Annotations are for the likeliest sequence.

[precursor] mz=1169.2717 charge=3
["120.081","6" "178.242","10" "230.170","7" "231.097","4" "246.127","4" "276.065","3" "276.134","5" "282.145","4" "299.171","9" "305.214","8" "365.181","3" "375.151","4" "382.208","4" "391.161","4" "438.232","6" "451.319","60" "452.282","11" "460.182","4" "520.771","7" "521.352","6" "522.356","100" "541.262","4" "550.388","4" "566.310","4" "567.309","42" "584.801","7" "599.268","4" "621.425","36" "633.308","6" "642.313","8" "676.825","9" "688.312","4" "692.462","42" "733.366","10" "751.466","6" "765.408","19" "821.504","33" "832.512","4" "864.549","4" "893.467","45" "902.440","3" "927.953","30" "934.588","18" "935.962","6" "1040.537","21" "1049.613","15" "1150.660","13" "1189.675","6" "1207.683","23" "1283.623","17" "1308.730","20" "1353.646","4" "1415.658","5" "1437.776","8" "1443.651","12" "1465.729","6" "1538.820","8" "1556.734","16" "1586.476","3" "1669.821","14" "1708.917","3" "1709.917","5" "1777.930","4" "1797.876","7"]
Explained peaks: 451.319 y1 +K[+304.2071], 522.356 y2 +A, 621.425 y3 +V, 692.462 y4 +A, 821.504 y5 +E, 934.588 y6 +L, 1049.613 y7 +D, 1150.660 y8 +T, 1207.683 y9 +G, 1308.730 y10 +T, 1437.776 y11 +E, 1538.820 y12 +T, 1708.917 y14 +GL, 452.282 b1 +[+304.2071]-F, 567.309 b2 +D, 765.408 b4 +PT, 893.467 b5 +Q, 1040.537 b6 +F, 1283.623 b8 +QD, 1443.651 b9 +C[+57.0215], 1556.734 b10 +I, 1669.821 b11 +I, 1797.876 b12 +Q, 1189.675 y9-H2O, 1415.658 a9, 231.097 internal-TE, 276.065 internal-DC[+57.0215], 276.134 internal-QF, 299.171 internal-IQG, 375.151 internal-TGTD, 391.161 internal-FQD, 120.081 immonium F, 305.214 tag ion, 1709.917 y14 iso1
Proposed sequence: [+304.2071]-FDPTQFQDC[+57.0215]IIQGLTETGTDLEAVAK[+304.2071] (0.99)
Molecular formula: C142[13C]14H247N33[15N]4O51S
Intensity explained: 77%
From protein: eIF5-mimic protein 2 (BZW1, Q7L1Q6)
Measured neutral mass: 3504.793 Da
Order not fixed by the main ion series: P3-T4, Q7-D8, G13-L14

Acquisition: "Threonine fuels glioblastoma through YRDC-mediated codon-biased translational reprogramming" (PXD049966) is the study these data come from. Sample origin: Homo sapiens. Sample details: strain: GSC456; material: glioblastoma stem cells; health: glioblastoma; fraction: 04. Enzyme used for proteolysis: trypsin. The peptide ions were fragmented by HCD; the mass spectrometer was Orbitrap Fusion Lumos.